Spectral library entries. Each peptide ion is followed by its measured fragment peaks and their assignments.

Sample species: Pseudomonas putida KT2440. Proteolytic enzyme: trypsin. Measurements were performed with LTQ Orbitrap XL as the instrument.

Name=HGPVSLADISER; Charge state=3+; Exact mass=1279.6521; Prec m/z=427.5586
picco 110.071 int. 8 [imm H]
picco 120.081 int. 31
picco 129.102 int. 15
picco 132.081 int. 30
picco 157.134 int. 23
picco 159.091 int. 68
picco 170.060 int. 72
picco 175.118 int. 44 [y1+]
picco 187.087 int. 8
picco 195.087 int. 14 [b2+]
picco 199.181 int. 26
picco 201.123 int. 8 [internal SL]
picco 219.149 int. 13
picco 246.124 int. 41
picco 391.194 int. 100 [y3+]
picco 400.255 int. 28
picco 418.694 int. 27
picco 460.229 int. 76 [b5-H2O+]
picco 478.239 int. 47 [b5+]
picco 504.278 int. 52 [y4+]
picco 573.315 int. 15 [b6-H2O+]
picco 578.300 int. 29
picco 579.306 int. 86
picco 591.325 int. 33 [b6+]
picco 596.281 int. 27
picco 619.303 int. 94 [y5+]
picco 628.371 int. 14
picco 667.325 int. 49
picco 690.341 int. 60 [y6+]
picco 777.384 int. 7 [b8+]
//
Estimated probability: 99%

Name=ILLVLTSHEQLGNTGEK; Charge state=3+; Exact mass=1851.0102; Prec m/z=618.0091
picco 129.102 int. 16 [y1-H2O+]
picco 136.076 int. 8
picco 185.165 int. 24 [internal LV-CO]
picco 199.180 int. 100 [a2+]
picco 213.159 int. 22 [internal LV]
picco 217.136 int. 4
picco 221.127 int. 12
picco 227.174 int. 83 [b2+]
picco 245.131 int. 7
picco 340.258 int. 12 [b3+]
picco 556.766 int. 8 [y10++]
picco 600.285 int. 8 [y11++]
picco 605.285 int. 9 [y6+]
picco 650.808 int. 18 [y12++]
picco 651.300 int. 9
picco 707.350 int. 49 [y13++]
picco 756.885 int. 37 [y14++]
picco 813.423 int. 63 [y15++]
picco 869.962 int. 8 [y16++]
picco 975.472 int. 13 [y9+]
picco 1199.565 int. 4 [y11+]
picco 1300.591 int. 3 [y12+]
//
Estimated probability: 99%

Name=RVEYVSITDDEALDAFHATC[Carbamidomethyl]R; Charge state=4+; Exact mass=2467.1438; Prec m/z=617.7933
picco 240.133 int. 9
picco 315.129 int. 33
picco 385.218 int. 4 [b3+]
picco 400.217 int. 4
picco 428.213 int. 8
picco 507.236 int. 15 [y4+]
picco 548.281 int. 20 [b4+]
picco 561.323 int. 5
picco 567.271 int. 16
picco 581.276 int. 15 [y10++]
picco 644.293 int. 22 [y5+]
picco 647.348 int. 23 [b5+]
picco 666.347 int. 10
picco 703.311 int. 4 [y12++]
picco 716.372 int. 38 [b6-H2O+]
picco 734.382 int. 40 [b6+]
picco 737.379 int. 47
picco 791.356 int. 13 [y6+]
picco 808.415 int. 100
picco 811.339 int. 15 [y14++]
picco 847.458 int. 16 [b7+]
picco 862.403 int. 9 [y7+]
picco 864.455 int. 23
picco 921.509 int. 17
picco 977.415 int. 9 [y8+]
picco 1036.536 int. 16
//
Estimated probability: 85%
Other candidates: RVEYVSITDDEAIDAFHATC[Carbamidomethyl]R - 10%

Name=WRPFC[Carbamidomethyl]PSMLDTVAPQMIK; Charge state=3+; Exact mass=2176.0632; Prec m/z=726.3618
picco 157.134 int. 20
picco 159.091 int. 6 [imm W]
picco 175.119 int. 6
picco 185.128 int. 25
picco 226.117 int. 23 [internal PQ]
picco 256.165 int. 13
picco 343.188 int. 18 [b2+]
picco 357.155 int. 6
picco 457.203 int. 5 [b7-H2O++]
picco 602.340 int. 21
picco 616.348 int. 100 [y5+]
picco 687.387 int. 68 [y6+]
picco 707.331 int. 33
picco 707.824 int. 6
picco 744.424 int. 6
picco 747.334 int. 27 [b5+]
picco 757.850 int. 6
picco 779.940 int. 13
picco 786.448 int. 24 [y7+]
picco 886.426 int. 5
picco 887.505 int. 16 [y8+]
picco 913.403 int. 13 [b7-H2O+]
picco 921.444 int. 13
picco 931.428 int. 21 [b7+]
picco 1002.530 int. 70 [y9+]
picco 1062.463 int. 43 [b8+]
picco 1063.454 int. 22
picco 1115.609 int. 12 [y10+]
//
Estimated probability: 99%

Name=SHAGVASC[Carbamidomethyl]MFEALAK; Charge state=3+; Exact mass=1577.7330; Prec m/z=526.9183
picco 110.072 int. 5 [imm H]
picco 120.081 int. 100 [imm F]
picco 129.102 int. 22 [y1-H2O+]
picco 130.086 int. 2 [y1-NH3+]
picco 133.043 int. 22 [imm C(cam)]
picco 143.117 int. 5
picco 147.112 int. 11 [y1+]
picco 204.134 int. 15
picco 218.150 int. 10 [y2+]
picco 225.097 int. 10 [b2+]
picco 277.117 int. 6 [internal FE]
picco 303.202 int. 9
picco 323.687 int. 11
picco 348.154 int. 9 [internal FEA]
picco 395.203 int. 3
picco 402.272 int. 10 [y4+]
picco 432.245 int. 3
picco 436.229 int. 9
picco 452.225 int. 19 [b5+]
picco 504.280 int. 3
picco 523.260 int. 20 [b6+]
picco 531.316 int. 10 [y5+]
picco 579.313 int. 3
picco 592.280 int. 11 [b7-H2O+]
picco 646.367 int. 32
picco 651.345 int. 21
picco 678.381 int. 46 [y6+]
picco 679.403 int. 6
picco 752.319 int. 2 [b8-H2O+]
picco 770.319 int. 5 [b8+]
picco 809.421 int. 20 [y7+]
//
Estimated probability: 99%